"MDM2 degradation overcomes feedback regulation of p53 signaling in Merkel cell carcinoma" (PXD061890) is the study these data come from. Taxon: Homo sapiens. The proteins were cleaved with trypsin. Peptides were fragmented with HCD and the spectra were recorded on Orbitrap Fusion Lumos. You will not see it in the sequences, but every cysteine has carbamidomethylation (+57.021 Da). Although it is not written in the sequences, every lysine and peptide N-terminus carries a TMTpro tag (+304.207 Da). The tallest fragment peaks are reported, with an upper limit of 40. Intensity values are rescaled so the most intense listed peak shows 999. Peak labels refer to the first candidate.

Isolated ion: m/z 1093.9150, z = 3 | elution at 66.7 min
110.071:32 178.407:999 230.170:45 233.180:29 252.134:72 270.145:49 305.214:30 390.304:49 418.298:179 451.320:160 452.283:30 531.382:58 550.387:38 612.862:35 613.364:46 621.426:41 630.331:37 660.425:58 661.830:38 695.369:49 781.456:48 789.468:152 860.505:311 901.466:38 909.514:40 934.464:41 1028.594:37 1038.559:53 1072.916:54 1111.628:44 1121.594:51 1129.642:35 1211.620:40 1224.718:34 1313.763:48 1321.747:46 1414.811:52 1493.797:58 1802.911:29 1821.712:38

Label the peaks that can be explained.
| m/z | ion |
|---|---|
| 451.320 | y1 +K |
| 550.387 | y2 +V |
| 621.426 | y3 +A |
| 781.456 | y4 +C |
| 909.514 | y5 +Q |
| 1038.559 | y6 +E |
| 661.830 | y8^2+ +HM(ox) |
| 418.298 | b1 +I |
| 531.382 | b2 +I |
| 660.425 | b3 +E |
| 789.468 | b4 +E |
| 860.505 | b5 +A |
| 1028.594 | b7 +PA |
| 1129.642 | b8 +T |
| 1313.763 | b10 +IA |
| 1414.811 | b11 +T |
| 1121.594 | b18^2+ |
| 1111.628 | b8-H2O |
| 1224.718 | b9-H2O |
| 390.304 | a1 |
| 252.134 | int(PAT-H2O) |
| 270.145 | int(PAT) |
| 110.071 | imm. H |
| 305.214 | cleaved tag |

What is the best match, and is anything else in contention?
1. IIEEAPATIATPAVFEHM(ox)EQCAVK - 0.99

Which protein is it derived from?
Acetyl-CoA carboxylase 1 (ACACA, Q13085), residues 387 to 410.

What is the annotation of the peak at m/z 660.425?
Identity of m/z 660.425: b3 - the first 3 residues (IIE), charge 1+.